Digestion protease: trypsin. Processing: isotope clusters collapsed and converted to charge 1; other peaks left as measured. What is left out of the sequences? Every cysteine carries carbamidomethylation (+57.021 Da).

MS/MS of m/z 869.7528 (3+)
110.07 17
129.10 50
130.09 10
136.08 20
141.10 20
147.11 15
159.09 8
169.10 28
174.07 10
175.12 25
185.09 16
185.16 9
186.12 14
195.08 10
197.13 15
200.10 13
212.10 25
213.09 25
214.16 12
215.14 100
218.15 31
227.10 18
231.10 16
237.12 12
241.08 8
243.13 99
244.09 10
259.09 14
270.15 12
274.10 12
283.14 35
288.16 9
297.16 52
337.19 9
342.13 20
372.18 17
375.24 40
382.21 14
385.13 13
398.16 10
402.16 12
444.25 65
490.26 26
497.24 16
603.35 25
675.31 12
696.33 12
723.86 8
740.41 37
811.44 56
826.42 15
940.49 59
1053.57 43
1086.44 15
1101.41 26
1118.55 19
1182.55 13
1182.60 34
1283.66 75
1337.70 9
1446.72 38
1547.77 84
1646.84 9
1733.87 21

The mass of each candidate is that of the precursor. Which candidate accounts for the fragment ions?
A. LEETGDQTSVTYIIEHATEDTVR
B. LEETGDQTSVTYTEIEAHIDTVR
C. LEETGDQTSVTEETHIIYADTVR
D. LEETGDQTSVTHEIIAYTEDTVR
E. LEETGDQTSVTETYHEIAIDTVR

The answer is LEETGDQTSVTYTEIEAHIDTVR, option B. Per candidate, the matched b and y ions number 12 for A, 18 for B, 11 for C, 11 for D and 13 for E.

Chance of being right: 0.99
What each peak is:
| m/z | ion |
|---|---|
| 110.07 | imm H |
| 136.08 | imm Y |
| 175.12 | y1 |
| 213.09 | ET-H2O internal |
| 215.14 | a2 |
| 231.10 | ET internal |
| 237.12 | y4-NH3 2+ |
| 241.08 | EE-H2O internal |
| 243.13 | b2 |
| 244.09 | DQ internal |
| 259.09 | EE internal |
| 270.15 | TSV-H2O internal |
| 274.10 | TGD internal |
| 288.16 | TSV internal |
| 372.18 | b3 |
| 375.24 | y3 |
| 402.16 | TGDQ internal |
| 490.26 | y4 |
| 603.35 | y5 |
| 723.86 | y12 2+ |
| 740.41 | y6 |
| 811.44 | y7 |
| 940.49 | y8 |
| 1053.57 | y9 |
| 1118.55 | y20 2+ |
| 1182.60 | y10 |
| 1283.66 | y11 |
| 1446.72 | y12 |
| 1547.77 | y13 |
| 1646.84 | y14 |
| 1733.87 | y15 |